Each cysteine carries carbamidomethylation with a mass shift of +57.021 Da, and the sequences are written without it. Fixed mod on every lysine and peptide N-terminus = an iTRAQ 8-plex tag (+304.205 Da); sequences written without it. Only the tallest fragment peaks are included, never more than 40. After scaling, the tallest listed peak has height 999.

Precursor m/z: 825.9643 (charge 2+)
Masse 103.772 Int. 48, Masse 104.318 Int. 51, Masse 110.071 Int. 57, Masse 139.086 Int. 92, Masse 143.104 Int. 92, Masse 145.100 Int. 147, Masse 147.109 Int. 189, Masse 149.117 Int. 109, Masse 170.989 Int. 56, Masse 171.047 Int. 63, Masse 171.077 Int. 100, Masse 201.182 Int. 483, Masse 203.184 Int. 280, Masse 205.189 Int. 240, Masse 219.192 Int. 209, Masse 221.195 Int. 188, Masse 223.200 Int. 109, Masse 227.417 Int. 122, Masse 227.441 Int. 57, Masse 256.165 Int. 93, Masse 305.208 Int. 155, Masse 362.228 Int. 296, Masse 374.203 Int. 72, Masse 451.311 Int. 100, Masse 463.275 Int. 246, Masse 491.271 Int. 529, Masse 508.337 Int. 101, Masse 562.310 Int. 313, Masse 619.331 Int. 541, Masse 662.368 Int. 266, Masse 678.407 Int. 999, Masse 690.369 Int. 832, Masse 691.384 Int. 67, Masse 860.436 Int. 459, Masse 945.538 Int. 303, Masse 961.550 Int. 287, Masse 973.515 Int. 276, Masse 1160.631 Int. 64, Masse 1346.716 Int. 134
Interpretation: GEAGAP(+15.99)GIP(+15.99)GGK
Confidence: likely, 75%
Precursor neutral mass: 1649.914 Da
Peak annotations: b1 = 362.228, y1 = 451.311, a2 = 463.275, b2 = 491.271, y2 = 508.337, b3 = 562.310, b4 = 619.331, a5 = 662.368, y4 = 678.407, b5 = 690.369, b7 = 860.436, y7 = 961.550, b8 = 973.515, y10 = 1160.631

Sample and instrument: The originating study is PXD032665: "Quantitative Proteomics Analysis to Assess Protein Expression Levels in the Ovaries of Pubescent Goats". The material is from Capra hircus. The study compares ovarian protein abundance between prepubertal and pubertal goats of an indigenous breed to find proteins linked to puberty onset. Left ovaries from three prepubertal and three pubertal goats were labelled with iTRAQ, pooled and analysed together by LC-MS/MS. The sample: strain: Anhui white goat; material: ovary; itraq mix: prepubertal and pubertal ovaries. Proteins were digested with trypsin. The instrument in this experiment was Q Exactive HF.